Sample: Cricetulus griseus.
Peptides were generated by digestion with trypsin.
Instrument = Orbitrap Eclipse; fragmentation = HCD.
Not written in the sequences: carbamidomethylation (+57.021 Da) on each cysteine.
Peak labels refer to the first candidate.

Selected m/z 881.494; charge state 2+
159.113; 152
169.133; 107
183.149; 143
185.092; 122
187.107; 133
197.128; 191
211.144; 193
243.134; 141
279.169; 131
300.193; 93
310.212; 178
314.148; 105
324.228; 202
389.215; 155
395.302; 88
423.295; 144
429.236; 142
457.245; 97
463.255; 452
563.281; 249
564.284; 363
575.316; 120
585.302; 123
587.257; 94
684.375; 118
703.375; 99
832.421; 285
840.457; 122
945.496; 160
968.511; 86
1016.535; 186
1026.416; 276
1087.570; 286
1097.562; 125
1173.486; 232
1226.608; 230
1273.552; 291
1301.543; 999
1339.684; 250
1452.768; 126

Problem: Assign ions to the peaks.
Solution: 457.245 (y3 +YFK); 585.302 (y4 +Q); 684.375 (y5 +V); 840.457 (y7 +GV); 968.511 (y8 +Q); 1097.562 (y9 +E); 1226.608 (y10 +E); 1339.684 (y11 +L); 1452.768 (y12 +L); 197.128 (b2 +VP); 310.212 (b3 +L); 423.295 (b4 +L); 169.133 (a2); 395.302 (a4); 324.228 (int. PLL)

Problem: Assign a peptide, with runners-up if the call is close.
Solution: VPLLLEEQGVVQYFK, firm